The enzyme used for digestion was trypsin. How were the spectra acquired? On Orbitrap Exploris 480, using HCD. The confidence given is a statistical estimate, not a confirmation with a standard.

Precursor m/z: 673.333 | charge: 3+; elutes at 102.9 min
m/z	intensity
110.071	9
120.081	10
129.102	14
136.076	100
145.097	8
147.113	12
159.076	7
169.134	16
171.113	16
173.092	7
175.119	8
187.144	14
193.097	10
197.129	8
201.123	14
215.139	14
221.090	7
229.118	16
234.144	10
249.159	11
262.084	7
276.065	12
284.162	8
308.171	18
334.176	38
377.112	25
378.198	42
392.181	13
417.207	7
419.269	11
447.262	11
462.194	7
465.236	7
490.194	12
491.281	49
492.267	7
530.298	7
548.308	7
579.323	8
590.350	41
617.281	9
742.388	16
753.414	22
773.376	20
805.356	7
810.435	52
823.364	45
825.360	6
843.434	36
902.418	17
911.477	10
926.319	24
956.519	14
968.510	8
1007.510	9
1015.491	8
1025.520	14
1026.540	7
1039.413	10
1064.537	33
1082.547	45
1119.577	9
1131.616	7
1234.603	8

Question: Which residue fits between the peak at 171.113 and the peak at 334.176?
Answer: Observed 163.063, residue mass 163.063, matched to tyrosine (Y).

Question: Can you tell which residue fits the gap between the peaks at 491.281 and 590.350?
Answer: The spacing comes out at 99.069. That corresponds to valine (V), residue mass 99.068.

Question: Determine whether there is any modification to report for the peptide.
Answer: Yes, this peptide carries carbamidomethylation on C6.

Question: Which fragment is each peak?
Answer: 147.113 [y1 +K] | 234.144 [y2 +S] | 378.198 [y4 +GS] | 491.281 [y5 +L] | 590.350 [y6 +V] | 753.414 [y7 +Y] | 810.435 [y8 +G] | 911.477 [y9 +T] | 968.510 [y10 +G] | 1025.520 [y11 +G] | 1082.547 [y12 +G] | 171.113 [b2 +IG] | 334.176 [b3 +Y] | 447.262 [b4 +L] | 548.308 [b5 +T] | 823.364 [b7 +C(cam)D] | 129.102 [y1-H2O] | 1007.510 [y11-H2O] | 1064.537 [y12-H2O] | 530.298 [b5-H2O] | 805.356 [b7-H2O] | 159.076 [int(GT)] | 187.144 [int(LT-CO)] | 193.097 [int(GY-CO)] | 197.129 [int(LT-H2O)] | 201.123 [int(DI-CO)] | 215.139 [int(LT)] | 221.090 [int(GY)] | 229.118 [int(DI)] | 262.084 [int(TC(cam))] | 276.065 [int(C(cam)D)] | 377.112 [int(TC(cam)D)] | 490.194 [int(LTC(cam)D)] | 136.076 [immonium Y]

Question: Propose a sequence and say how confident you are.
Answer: IGYLTC(cam)DIGGGTGYVLGSSK
P(correct): 99%

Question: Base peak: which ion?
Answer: Peak m/z 136.076 -> immonium Y: the immonium ion of tyrosine.

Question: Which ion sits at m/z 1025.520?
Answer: What appears at m/z 1025.520 is y11, namely the last 11 residues (GGTGYVLGSSK), charge 1+.